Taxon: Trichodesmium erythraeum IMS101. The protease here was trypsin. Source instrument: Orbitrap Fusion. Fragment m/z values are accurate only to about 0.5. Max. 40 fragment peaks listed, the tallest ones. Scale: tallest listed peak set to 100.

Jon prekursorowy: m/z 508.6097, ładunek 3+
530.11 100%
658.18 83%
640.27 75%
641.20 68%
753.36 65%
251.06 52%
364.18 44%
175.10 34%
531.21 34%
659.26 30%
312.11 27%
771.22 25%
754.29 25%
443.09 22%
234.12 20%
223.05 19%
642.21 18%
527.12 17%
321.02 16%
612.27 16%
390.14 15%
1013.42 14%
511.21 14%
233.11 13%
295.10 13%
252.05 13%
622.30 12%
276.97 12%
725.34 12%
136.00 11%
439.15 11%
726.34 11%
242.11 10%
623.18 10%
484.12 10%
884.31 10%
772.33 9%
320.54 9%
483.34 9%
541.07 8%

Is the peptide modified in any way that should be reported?
None to report.

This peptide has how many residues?
The peptide is 12 residues long.

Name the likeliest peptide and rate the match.
#1 LHLFELLQSMHR	confident

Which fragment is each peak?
[(175.10, "y1"), (223.05, "a2"), (233.11, "b2-H2O"), (251.06, "b2"), (295.10, "y2-NH3"), (312.11, "y2"), (364.18, "b3"), (443.09, "y3"), (511.21, "b4"), (530.11, "y4"), (531.21, "y4+i"), (612.27, "a5"), (622.30, "b5-H2O"), (640.27, "b5"), (658.18, "y5"), (659.26, "y5+i"), (753.36, "b6"), (754.29, "b6+i"), (771.22, "y6"), (772.33, "y6+i"), (884.31, "y7"), (1013.42, "y8")]

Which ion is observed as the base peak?
That's y4 at m/z 530.11, in other words the last 4 residues (SMHR), charge 1+.